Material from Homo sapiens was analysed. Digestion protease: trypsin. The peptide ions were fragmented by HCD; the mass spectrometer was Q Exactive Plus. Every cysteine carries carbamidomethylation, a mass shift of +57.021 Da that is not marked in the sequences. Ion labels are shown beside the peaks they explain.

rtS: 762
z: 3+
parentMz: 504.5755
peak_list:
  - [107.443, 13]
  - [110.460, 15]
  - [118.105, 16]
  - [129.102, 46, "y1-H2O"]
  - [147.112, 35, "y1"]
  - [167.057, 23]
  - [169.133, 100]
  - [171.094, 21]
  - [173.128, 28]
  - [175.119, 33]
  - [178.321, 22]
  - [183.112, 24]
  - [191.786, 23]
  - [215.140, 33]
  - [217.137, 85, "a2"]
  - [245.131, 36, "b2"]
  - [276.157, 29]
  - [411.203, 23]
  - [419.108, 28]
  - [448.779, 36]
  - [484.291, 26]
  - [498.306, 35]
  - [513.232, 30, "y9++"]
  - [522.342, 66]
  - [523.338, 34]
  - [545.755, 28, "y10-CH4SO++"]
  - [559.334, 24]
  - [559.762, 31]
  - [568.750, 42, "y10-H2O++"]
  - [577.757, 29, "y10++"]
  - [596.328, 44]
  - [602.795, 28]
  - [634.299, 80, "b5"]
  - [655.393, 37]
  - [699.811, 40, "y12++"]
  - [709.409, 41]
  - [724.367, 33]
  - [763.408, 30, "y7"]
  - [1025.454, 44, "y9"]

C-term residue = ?
K = lysine.

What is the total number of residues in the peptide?
It has 13 residues.

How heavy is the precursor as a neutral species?
Take the m/z, subtract 1.00728, multiply what remains by 3, and you get 1510.705 Da.

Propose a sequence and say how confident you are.
LMIEM(+15.99)DGTENKSK - 99%